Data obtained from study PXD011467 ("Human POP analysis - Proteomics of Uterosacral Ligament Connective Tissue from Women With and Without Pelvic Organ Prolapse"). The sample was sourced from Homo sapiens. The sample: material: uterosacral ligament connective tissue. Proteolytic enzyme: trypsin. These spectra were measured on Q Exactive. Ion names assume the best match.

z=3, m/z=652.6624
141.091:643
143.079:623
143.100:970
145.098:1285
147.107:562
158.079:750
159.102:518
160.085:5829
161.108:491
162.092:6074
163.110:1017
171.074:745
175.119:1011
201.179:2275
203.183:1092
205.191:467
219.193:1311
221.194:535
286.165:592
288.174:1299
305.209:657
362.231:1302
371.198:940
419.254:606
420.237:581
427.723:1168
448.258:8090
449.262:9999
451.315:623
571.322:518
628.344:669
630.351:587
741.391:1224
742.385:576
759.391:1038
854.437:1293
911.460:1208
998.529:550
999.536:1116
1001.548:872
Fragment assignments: 362.231 [b1], 854.437 [y8], 741.391 [y7], 911.460 [y9], 427.723 [y8 2+], 759.391 [b5], 175.119 [y1], 371.198 [y7 2+], 628.344 [y6], 286.165 [y5 2+], 630.351 [b4], 571.322 [y5]
Peptide matches:
  (itraq8)-GPNGEAGSAGP(ox)P(ox)GP(ox)P(ox)GLR (moderate, 75%)
Observed mass: 1954.965 Da